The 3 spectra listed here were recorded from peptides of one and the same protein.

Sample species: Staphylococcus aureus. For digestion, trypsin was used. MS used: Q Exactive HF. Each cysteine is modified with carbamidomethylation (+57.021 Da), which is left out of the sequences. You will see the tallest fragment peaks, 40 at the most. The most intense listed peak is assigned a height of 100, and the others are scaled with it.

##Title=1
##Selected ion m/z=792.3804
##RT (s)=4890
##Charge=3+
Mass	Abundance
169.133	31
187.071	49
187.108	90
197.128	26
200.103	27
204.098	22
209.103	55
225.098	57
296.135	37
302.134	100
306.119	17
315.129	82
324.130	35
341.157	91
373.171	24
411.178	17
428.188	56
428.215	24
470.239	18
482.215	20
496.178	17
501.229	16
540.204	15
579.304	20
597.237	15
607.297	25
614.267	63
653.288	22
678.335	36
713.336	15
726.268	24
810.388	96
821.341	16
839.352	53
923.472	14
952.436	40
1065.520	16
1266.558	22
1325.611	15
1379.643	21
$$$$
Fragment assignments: {"internal PV-CO": 169.133, "y2-NH3": 187.071, "b2": 187.108, "internal PV": 197.128, "internal AQ": 200.103, "y2": 204.098, "internal HA": 209.103, "internal SH": 225.098, "internal SHA": 296.135, "b3": 302.134, "internal DAQ": 315.129, "y3-NH3": 324.130, "y3": 341.157, "b4": 373.171, "internal WSH": 411.178, "y4": 428.188, "internal DAQI": 428.215, "internal PVWS": 470.239, "internal WSHA": 482.215, "b5": 501.229, "y5-NH3": 597.237, "internal PVWSH": 607.297, "y5": 614.267, "internal PVWSHA": 678.335, "y6": 713.336, "y7": 810.388, "y8": 923.472, "y12": 1325.611}
Interpretation: SVDAQIIGEHGDTELPVWSHAN - 99%

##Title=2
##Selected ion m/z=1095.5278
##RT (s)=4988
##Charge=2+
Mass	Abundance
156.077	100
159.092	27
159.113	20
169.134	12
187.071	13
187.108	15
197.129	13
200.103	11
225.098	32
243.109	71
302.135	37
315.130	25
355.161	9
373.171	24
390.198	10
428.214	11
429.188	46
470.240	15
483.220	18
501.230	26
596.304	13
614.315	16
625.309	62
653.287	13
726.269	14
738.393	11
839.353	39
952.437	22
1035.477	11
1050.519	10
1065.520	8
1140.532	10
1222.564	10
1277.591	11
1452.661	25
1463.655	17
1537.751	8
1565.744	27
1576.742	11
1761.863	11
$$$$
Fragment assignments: {"y1": 156.077, "immonium W": 159.092, "a2": 159.113, "internal PV-CO": 169.134, "internal DA": 187.071, "b2": 187.108, "internal PV": 197.129, "internal AQ": 200.103, "y2-H2O": 225.098, "y2": 243.109, "b3": 302.135, "internal DAQ": 315.130, "b4-H2O": 355.161, "b4": 373.171, "internal DAQI": 428.214, "y3": 429.188, "internal PVWS": 470.240, "b5-H2O": 483.220, "b5": 501.230, "b6-H2O": 596.304, "b6": 614.315, "y5": 625.309, "y6": 738.393, "b10": 1050.519, "y10": 1140.532, "b12": 1222.564, "y11": 1277.591, "b14": 1452.661, "y13": 1463.655, "a15": 1537.751, "b15": 1565.744, "y14": 1576.742, "b17": 1761.863}
Interpretation: SVDAQIIGEHGDTELPVWSH - 99%

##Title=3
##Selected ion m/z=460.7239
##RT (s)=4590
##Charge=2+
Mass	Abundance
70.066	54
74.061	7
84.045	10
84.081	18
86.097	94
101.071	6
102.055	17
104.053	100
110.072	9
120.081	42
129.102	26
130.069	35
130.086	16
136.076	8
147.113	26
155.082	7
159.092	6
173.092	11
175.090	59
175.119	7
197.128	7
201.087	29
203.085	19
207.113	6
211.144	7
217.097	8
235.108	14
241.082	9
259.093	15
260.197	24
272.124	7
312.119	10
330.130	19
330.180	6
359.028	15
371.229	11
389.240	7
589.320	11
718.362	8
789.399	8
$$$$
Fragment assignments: {"immonium E-H2O": 84.045, "immonium K-NH3": 84.081, "immonium L/I": 86.097, "immonium E": 102.055, "immonium M": 104.053, "y1-H2O": 129.102, "y1-NH3": 130.086, "y1": 147.113, "internal AE-CO": 173.092, "a2": 175.090, "internal AE": 201.087, "b2": 203.085, "internal EE-H2O": 241.082, "internal EE": 259.093, "y2": 260.197, "internal AEA": 272.124, "internal EAE-H2O": 312.119, "internal EAE": 330.130, "y3-H2O": 371.229, "y3": 389.240, "y5": 589.320, "y6": 718.362, "y7": 789.399}
Interpretation: MAEAEELK - 99%

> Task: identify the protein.
L-lactate dehydrogenase 1 (ldh1, P65255).

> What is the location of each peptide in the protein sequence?
SVDAQIIGEHGDTELPVWSH (170-189), SVDAQIIGEHGDTELPVWSHAN (170-191), MAEAEELK (310-317).

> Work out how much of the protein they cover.
That is 30 of 317 residues, so 9%.